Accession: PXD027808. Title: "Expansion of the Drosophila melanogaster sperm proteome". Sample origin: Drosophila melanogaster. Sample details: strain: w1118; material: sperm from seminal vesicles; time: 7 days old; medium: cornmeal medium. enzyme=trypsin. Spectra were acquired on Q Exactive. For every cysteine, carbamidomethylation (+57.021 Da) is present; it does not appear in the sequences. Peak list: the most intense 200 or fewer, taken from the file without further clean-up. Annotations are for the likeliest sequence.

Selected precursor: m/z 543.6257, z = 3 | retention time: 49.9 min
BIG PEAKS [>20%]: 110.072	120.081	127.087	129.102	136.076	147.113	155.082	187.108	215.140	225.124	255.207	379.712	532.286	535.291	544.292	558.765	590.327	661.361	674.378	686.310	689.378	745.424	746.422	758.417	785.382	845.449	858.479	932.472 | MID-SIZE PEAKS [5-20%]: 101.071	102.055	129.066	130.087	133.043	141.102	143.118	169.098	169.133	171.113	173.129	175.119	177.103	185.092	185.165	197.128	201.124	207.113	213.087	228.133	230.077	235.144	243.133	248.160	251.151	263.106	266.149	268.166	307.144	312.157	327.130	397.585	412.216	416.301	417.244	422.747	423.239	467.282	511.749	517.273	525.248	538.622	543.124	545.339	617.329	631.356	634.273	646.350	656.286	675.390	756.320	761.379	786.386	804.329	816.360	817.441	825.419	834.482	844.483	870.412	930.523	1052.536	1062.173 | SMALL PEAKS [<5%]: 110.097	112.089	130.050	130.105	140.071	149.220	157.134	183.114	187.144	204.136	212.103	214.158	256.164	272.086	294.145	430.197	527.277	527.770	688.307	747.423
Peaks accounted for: 147.113 = y1 +K | 416.301 = y3 +LR | 545.339 = y4 +E | 674.378 = y5 +E | 745.424 = y6 +A | 844.483 = y7 +V | 422.747 = y7++ | 686.310 = b7 | 785.382 = b8 +V | 129.102 = y1-H2O | 130.087 = y1-NH3 | 169.098 = b2-NH3 | 177.103 = b4-H2O++ | 102.055 = imm E | 130.105 = y1-H2O M+1 | 746.422 = y6 M+1 | 747.423 = y6 M+2 | 786.386 = b8 M+1
Leading candidate: KGANEADVVAEELRK [high, 99%]
PTMs: none
Chemical formula: C68H117N21O25
Explained intensity: 24%
Bonds covered: 7 of 14
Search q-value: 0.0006
Organism: Drosophila melanogaster
Measured neutral mass: 1627.855 Da
Order taken from the database: K1-D7, L13-R14
Looks chimeric with: GPLQVNDITK/2 at m/z 542.80, with 155.082 = b2 | 248.160 = y2 | 268.166 = b3 | 689.378 = y6 | 817.441 = y7 | 930.523 = y8